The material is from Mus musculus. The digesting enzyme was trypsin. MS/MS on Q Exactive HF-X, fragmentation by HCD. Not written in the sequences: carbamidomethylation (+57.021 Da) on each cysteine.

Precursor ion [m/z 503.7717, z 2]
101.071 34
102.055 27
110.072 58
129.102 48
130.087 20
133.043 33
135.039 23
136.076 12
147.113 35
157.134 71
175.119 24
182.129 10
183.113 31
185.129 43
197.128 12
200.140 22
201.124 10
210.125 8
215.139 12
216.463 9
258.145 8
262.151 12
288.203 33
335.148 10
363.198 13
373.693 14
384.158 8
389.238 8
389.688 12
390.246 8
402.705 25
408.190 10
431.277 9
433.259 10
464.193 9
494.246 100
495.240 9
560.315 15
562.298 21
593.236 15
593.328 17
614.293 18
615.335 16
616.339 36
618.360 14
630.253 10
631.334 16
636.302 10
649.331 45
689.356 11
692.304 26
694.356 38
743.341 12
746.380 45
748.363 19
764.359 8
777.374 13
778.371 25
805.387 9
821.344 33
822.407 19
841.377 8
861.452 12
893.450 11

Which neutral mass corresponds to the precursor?
Evaluating 2 × (m/z − 1.00728) gives 1005.529 Da.

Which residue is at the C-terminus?
It is arginine (R).

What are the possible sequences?
LAQTVMTSR (prob. 99%)

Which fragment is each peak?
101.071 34 imm(Q)
102.055 27 ?
110.072 58 ?
129.102 48 ?
130.087 20 ?
133.043 33 ?
135.039 23 ?
136.076 12 ?
147.113 35 ?
157.134 71 a2
175.119 24 y1
182.129 10 ?
183.113 31 ?
185.129 43 b2
197.128 12 ?
200.140 22 ?
201.124 10 ?
210.125 8 ?
215.139 12 ?
216.463 9 ?
258.145 8 ?
262.151 12 y2
288.203 33 ?
335.148 10 ?
363.198 13 y3
373.693 14 ?
384.158 8 ?
389.238 8 ?
389.688 12 ?
390.246 8 ?
402.705 25 y7-18^2
408.190 10 ?
431.277 9 ?
433.259 10 ?
464.193 9 ?
494.246 100 y4
495.240 9 ?
560.315 15 ?
562.298 21 ?
593.236 15 ?
593.328 17 ?
614.293 18 ?
615.335 16 ?
616.339 36 ?
618.360 14 ?
630.253 10 ?
631.334 16 ?
636.302 10 ?
649.331 45 ?
689.356 11 ?
692.304 26 ?
694.356 38 y6
743.341 12 ?
746.380 45 ?
748.363 19 ?
764.359 8 ?
777.374 13 ?
778.371 25 ?
805.387 9 y7-17
821.344 33 ?
822.407 19 y7
841.377 8 ?
861.452 12 ?
893.450 11 y8
Likely also present: RYLESLGEEQRK (3+, m/z 503.27): y1 147.113, b3 433.259, y4 560.315, b4 562.298, b5 649.331, y5 689.356, y6 746.380